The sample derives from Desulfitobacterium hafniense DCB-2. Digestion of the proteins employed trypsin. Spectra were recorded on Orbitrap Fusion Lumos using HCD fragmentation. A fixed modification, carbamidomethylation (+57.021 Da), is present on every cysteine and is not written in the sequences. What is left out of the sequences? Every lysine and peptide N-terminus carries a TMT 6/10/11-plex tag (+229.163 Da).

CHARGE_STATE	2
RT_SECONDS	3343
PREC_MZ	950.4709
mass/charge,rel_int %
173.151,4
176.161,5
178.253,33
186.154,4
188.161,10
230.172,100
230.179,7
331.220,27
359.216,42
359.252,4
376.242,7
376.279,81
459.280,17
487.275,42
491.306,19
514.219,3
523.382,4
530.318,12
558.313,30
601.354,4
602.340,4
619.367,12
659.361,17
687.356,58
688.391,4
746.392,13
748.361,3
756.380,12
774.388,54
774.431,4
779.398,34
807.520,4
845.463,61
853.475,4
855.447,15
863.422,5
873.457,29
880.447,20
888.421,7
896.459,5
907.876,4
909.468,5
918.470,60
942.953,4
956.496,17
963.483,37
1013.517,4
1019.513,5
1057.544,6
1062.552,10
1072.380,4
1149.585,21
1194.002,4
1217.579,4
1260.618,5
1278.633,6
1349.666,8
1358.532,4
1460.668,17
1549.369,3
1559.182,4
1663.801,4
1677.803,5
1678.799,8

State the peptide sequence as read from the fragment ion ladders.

Precursor (2+) at m/z 950.4709: neutral mass 1898.927 Da.

We read the y series from the C-terminus, starting from water plus a proton (19.018):
y1 376.279: +357.261 = K(+229.16)
y2 491.306: +115.027 = D
y3 619.367: +128.061 = Q
y4 779.398: +160.031 = C(+57.02)
y5 880.447: +101.049 = T
Subtracting the last y ion from MH+: 1019.49 = a stretch of undetermined residues

For the b series, read from the N-terminus and start from a proton (1.007):
b1 359.216: +358.209 = E with the terminal +229.16
b2 487.275: +128.059 = Q
b3 558.313: +71.038 = A
b4 687.356: +129.043 = E
b5 774.388: +87.032 = S
b6 873.457: +99.069 = V

Joining the ladders at b 873.457 and y 880.447: 147.04 = M(+15.99)

Peptide: EQAESVM(+15.99)TCQDK | calculated mass: 1898.912 Da.

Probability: 99%
Peaks accounted for:
| m/z | ion |
|---|---|
| 230.172 | tag ion |
| 331.220 | a1 |
| 359.216 | b1 |
| 359.252 | y1-NH3 |
| 376.279 | y1 |
| 459.280 | a2 |
| 487.275 | b2 |
| 491.306 | y2 |
| 530.318 | a3 |
| 558.313 | b3 |
| 601.354 | y3-H2O |
| 602.340 | y3-NH3 |
| 619.367 | y3 |
| 659.361 | a4 |
| 687.356 | b4 |
| 746.392 | a5 |
| 756.380 | b5-H2O |
| 774.388 | b5 |
| 779.398 | y4 |
| 845.463 | a6 |
| 855.447 | b6-H2O |
| 863.422 | y5-NH3 |
| 873.457 | b6 |
| 880.447 | y5 |
| 918.470 | precursor-CH4SO++ |
| 956.496 | b7-CH4SO |
| 963.483 | y6-CH4SO |
| 1057.544 | b8-CH4SO |
| 1062.552 | y7-CH4SO |
| 1149.585 | y8-CH4SO |
| 1217.579 | b9-CH4SO |
| 1278.633 | y9-CH4SO |
| 1349.666 | y10-CH4SO |
| 1460.668 | b11-CH4SO |